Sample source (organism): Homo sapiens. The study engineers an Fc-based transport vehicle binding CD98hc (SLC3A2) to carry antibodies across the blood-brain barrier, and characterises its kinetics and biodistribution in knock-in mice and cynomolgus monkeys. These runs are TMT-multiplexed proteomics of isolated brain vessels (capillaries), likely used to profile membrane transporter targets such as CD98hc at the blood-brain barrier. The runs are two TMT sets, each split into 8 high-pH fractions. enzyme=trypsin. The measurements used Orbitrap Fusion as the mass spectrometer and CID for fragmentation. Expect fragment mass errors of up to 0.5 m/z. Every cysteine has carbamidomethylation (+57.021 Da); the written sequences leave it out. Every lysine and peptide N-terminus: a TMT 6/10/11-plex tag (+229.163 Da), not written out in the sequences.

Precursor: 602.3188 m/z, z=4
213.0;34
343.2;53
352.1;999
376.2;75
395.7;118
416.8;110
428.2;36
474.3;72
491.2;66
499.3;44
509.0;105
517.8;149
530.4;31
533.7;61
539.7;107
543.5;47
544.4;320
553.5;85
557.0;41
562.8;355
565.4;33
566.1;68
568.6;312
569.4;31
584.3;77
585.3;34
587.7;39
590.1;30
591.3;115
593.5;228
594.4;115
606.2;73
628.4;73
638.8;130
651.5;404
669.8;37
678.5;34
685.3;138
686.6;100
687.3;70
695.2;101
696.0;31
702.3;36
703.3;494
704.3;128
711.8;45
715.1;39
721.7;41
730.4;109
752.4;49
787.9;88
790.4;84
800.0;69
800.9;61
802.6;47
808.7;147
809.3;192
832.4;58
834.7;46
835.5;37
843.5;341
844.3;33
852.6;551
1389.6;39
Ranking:
- VVAEGFDSANGINISPDDK - almost certain
Matched intensity: 66%
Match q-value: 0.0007
Protein match: Serum paraoxonase/arylesterase 2 (PON2, Q15165)
Protein positions: 214-232
Taxon: Homo sapiens
Peak annotations: 352.1 = y4^2 | 852.6 = b15^2 | 703.3 = y4 | 651.5 = y10^2 | 843.5 = b15-18^2 | 544.4 = b9-18^2 | 809.3 = b14^2 | 517.8 = b8^2 | 685.3 = b5 | 638.8 = b11^2 | 704.3 = y4 13C | 395.7 = y5^2 | 416.8 = b6^2 | 730.4 = y12^2 | 695.2 = b12^2 | 686.6 = b12-18^2 or y11^2 | 787.9 = y13^2 | 553.5 = b9^2 | 790.4 = y5 | 376.2 = y1 | 628.4 = b4 | 606.2 = y3 | 800.0 = b14-18^2 | 491.2 = y2 | 832.4 = b6 | 752.4 = b13^2 | 499.3 = b3 | 1389.6 = b12 | 428.2 = b2